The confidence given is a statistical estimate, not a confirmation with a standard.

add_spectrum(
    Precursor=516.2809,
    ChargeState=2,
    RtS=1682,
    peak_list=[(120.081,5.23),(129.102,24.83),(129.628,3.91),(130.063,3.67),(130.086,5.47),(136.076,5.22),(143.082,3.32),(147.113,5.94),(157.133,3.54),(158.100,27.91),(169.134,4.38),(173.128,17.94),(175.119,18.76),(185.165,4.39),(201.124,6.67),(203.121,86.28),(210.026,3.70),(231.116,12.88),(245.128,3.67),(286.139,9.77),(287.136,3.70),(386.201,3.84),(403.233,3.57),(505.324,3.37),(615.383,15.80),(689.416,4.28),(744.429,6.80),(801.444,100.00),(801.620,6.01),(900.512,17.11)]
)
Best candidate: MVGEVLVER 0.99
Formula: C44H78N12O14S | Calculated mass: 1030.5481 Da | Precursor error: -0.8 ppm | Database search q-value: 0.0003 | Observed mass: 1030.547 Da | Order taken from the database: V5-L6, V7-E8
Matched peaks:
y1 175.119
a2 203.121
b2 231.116
VGE internal 286.139
y2-NH3 287.136
y3-NH3 386.201
y3 403.233
y5 615.383
y6 744.429
y7 801.444
y8 900.512

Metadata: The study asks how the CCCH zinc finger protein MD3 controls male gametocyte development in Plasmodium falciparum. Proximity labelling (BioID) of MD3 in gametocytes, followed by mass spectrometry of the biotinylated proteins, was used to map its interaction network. Sample conditions: organism: Plasmodium falciparum. Digestion of the proteins employed trypsin. Fragmented using HCD.